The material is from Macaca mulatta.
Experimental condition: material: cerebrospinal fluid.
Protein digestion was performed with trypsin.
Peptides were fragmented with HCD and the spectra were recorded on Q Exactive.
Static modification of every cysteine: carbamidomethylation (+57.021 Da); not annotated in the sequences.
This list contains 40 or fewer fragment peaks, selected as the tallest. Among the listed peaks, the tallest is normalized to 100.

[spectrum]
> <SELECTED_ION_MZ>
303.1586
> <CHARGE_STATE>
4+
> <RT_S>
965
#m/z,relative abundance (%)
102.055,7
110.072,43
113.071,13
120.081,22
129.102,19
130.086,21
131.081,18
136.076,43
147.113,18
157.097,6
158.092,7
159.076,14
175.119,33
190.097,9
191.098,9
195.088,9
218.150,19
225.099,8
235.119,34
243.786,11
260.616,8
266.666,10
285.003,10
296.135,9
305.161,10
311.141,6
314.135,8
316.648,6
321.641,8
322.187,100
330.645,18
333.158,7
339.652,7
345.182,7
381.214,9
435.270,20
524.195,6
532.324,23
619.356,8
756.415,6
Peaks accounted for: 175.12: y1 +R | 322.19: y2 +F | 435.27: y3 +L | 532.32: y4 +P | 266.67: y4²⁺ | 619.36: y5 +S | 756.42: y6 +H | 159.08: b2 +GT | 296.14: b6²⁺ | 339.65: b7²⁺ +S | 158.09: y1-NH3 | 305.16: y2-NH3 | 330.65: b7-H2O²⁺ | 131.08: a2 | 195.09: GH internal | 225.10: HS internal | 110.07: imm H | 120.08: imm F
Sequences that fit:
1. GTTGHHSPLFR - firm
Share of listed intensity explained: 56%
Cleavages seen: 7 of 10
Observed mass: 1208.605 Da